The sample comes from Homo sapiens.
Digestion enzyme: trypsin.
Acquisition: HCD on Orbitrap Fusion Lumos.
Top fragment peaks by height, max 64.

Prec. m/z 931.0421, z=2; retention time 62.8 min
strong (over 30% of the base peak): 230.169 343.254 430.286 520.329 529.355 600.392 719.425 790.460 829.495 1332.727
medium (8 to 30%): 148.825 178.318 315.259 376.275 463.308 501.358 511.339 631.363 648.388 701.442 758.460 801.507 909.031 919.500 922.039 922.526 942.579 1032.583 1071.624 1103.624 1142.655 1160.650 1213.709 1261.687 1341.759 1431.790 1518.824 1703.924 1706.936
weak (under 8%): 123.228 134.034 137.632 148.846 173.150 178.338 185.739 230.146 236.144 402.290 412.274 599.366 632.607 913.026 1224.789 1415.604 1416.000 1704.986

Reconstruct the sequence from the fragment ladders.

The precursor ion at m/z 931.0421 carries charge 2+, so its neutral mass is 1860.070 Da.

With water plus a proton (19.018) as the starting point, the y ladder from the C-terminus reads:
y1 376.275: +357.257 = K(+229.16)
y2 463.308: +87.033 = S
y3 520.329: +57.021 = G
y4 648.388: +128.059 = Q
y5 719.425: +71.037 = A
y6 790.460: +71.035 = A
y7 919.500: +129.040 = E
y8 1032.583: +113.083 = L/I
y9 1103.624: +71.041 = A
y10 1160.650: +57.026 = G
y11 1261.687: +101.037 = T
y12 1332.727: +71.040 = A
y13 1431.790: +99.063 = V
y14 1518.824: +87.034 = S
Between the last y ion and the whole peptide (MH+): 342.25 = L/I with the terminal +229.16

b series, reading in from the N-terminus, initial value a proton (1.007):
b1 343.254: +342.247 = L/I with the terminal +229.16
b2 430.286: +87.032 = S
b3 529.355: +99.069 = V
b4 600.392: +71.037 = A
b5 701.442: +101.050 = T
b6 758.460: +57.018 = G
b7 829.495: +71.035 = A
b8 942.579: +113.084 = L/I
b9 1071.624: +129.045 = E
b10 1142.655: +71.031 = A
b11 1213.709: +71.054 = A
b12 1341.759: +128.050 = Q
Subtracting water and the last b ion from MH+: 501.31 = a gap that this step does not resolve

Match = (tmt)-ISVATGALEAAQGSK(tmt), mass (calc.) = 1860.072 Da. The mass differences alone cannot distinguish L from I.

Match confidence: secure, 99%
What each peak is: y1 at 376.275, y2 at 463.308, y3 at 520.329, y4 at 648.388, y5 at 719.425, y6 at 790.460, y7 at 919.500, y8 at 1032.583, y9 at 1103.624, y10 at 1160.650, y11 at 1261.687, y12 at 1332.727, y13 at 1431.790, y14 at 1518.824, b1 at 343.254, b2 at 430.286, b3 at 529.355, b4 at 600.392, b5 at 701.442, b6 at 758.460, b7 at 829.495, b8 at 942.579, b9 at 1071.624, b10 at 1142.655, b11 at 1213.709, b12 at 1341.759, b2-H2O at 412.274, b3-H2O at 511.339, a1 at 315.259, a2 at 402.290, a3 at 501.358, a7 at 801.507, precursor-H2O 2+ at 922.039, precursor-NH3 2+ at 922.526, cleaved tag at 230.169